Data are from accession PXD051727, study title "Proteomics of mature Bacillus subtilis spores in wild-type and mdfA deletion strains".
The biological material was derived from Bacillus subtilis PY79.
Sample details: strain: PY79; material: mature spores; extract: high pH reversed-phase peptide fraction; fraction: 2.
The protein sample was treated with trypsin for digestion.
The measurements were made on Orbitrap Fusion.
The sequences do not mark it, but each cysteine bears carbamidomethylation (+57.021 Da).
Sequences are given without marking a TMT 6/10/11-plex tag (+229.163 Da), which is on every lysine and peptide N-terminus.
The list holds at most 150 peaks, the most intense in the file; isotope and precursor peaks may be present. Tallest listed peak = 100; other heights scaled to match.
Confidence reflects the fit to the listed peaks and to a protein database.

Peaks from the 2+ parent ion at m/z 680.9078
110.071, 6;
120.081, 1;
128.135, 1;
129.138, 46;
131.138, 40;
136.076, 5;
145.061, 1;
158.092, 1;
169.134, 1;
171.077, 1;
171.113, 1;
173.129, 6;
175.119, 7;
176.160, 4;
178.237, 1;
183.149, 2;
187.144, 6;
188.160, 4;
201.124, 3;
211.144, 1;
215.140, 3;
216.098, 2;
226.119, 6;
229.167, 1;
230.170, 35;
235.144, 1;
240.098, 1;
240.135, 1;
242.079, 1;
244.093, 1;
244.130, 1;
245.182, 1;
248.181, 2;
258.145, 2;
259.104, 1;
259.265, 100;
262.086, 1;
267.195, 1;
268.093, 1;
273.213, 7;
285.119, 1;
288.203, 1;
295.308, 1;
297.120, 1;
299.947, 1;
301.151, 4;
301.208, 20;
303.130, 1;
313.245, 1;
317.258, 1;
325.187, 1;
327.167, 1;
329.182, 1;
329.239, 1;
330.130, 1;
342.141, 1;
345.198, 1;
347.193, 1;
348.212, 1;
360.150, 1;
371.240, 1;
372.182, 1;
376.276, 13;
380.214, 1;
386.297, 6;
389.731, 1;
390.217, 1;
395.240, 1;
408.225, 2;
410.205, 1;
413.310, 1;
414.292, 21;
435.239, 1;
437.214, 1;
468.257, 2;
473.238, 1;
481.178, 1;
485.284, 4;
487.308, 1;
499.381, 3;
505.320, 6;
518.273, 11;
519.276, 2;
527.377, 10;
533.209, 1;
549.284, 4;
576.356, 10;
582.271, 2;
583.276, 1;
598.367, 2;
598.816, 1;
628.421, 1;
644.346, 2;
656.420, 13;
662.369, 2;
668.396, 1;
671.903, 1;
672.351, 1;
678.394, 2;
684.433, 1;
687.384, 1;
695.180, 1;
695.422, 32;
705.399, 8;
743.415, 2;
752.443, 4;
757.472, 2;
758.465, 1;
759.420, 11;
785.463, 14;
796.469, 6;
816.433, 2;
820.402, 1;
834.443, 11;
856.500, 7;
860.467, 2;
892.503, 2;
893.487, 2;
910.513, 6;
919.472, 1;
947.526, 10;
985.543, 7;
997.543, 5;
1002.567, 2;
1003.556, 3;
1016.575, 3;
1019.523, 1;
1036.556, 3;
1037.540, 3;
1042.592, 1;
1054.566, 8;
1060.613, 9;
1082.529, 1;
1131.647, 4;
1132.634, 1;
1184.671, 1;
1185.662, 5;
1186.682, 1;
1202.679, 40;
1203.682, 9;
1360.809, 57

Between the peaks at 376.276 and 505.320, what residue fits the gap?
Difference 129.044, in line with glutamate (E) (residue mass 129.043).

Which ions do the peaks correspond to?
376.28 -> y1 +K, 505.32 -> y2 +E, 576.36 -> y3 +A, 705.40 -> y4 +E, 834.44 -> y5 +E, 947.53 -> y6 +I, 1060.61 -> y7 +L, 301.21 -> b1 +A, 414.29 -> b2 +L, 527.38 -> b3 +I, 656.42 -> b4 +E, 785.46 -> b5 +E, 856.50 -> b6 +A, 985.54 -> b7 +E, 487.31 -> y2-H2O, 687.38 -> y4-H2O, 816.43 -> y5-H2O, 1042.59 -> y7-H2O, 273.21 -> a1, 386.30 -> a2, 499.38 -> a3, 628.42 -> a4, 757.47 -> a5, 671.90 -> p-H2O(2+), 1360.81 -> p, 330.13 -> internal-EEA, 230.17 -> cleaved tag, 128.14 -> reporter ion, 129.14 -> reporter ion, 131.14 -> reporter ion

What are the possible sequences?
ALIEEAEK
Match confidence: secure
Could also be: nothing close